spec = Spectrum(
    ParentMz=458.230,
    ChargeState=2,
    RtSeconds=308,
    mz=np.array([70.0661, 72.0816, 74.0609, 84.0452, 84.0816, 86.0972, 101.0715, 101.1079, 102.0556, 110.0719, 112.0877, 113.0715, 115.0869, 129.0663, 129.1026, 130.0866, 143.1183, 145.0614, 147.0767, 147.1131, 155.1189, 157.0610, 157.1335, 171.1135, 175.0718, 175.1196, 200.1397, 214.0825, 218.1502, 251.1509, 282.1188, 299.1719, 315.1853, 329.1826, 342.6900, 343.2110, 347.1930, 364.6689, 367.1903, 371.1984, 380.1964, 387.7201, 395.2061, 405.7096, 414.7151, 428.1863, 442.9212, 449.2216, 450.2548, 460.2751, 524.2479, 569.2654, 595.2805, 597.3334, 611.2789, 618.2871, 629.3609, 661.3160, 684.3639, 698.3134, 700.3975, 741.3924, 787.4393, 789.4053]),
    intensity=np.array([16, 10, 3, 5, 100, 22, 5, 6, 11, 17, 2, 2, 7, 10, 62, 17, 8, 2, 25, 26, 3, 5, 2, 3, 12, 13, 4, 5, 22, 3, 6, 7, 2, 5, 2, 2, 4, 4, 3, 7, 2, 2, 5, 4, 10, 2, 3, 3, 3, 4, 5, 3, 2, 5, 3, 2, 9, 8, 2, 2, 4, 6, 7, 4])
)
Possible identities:
1) SSGSHLEAK (0.99)
Modifications: none
Formula: C37H62N12O15
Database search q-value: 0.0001
Protein match: Voltage-gated monoatomic cation channel TMEM109 (Tmem109, Q3UBX0)
Position in protein: 207-215
Organism: Mus musculus
Neutral mass: 914.445 Da
Stretches of unproven order: none
Annotated peaks:
* 84.0816 = Imm-K-NH3
* 129.1026 = y1-H2O
* 147.1131 = y1
* 147.0767 = a2
* 218.1502 = y2
* 86.0972 = Imm-L/I
* 130.0866 = y1-NH3
* 110.0719 = Imm-H
* 175.0718 = b2
* 102.0556 = Imm-E
* 414.7151 = y8^2
* 299.1719 = y5^2
* 371.1984 = y7^2
* 101.1079 = Imm-K
* 282.1188 = internal GSH
* 741.3924 = y7
* 157.0610 = b2-H2O
* 395.2061 = internal GSHL
* 329.1826 = y3-H2O
* 214.0825 = b3-H2O
* 84.0452 = Imm-E-H2O
* 597.3334 = y5
* 460.2751 = y4
* 347.1930 = y3
* 200.1397 = y2-H2O
* 405.7096 = y8-H2O^2
* 449.2216 = precursor-H2O^2
* 569.2654 = b6
* 698.3134 = b7
* 684.3639 = y6
* 342.6900 = y6^2
* 380.1964 = internal HLE

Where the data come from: Organism of origin: Mus musculus. Sample details: strain: GAN-KP gastric cancer cells; material: extracellular vesicles from conditioned medium. The proteins had been digested by trypsin. Instrument | Q Exactive.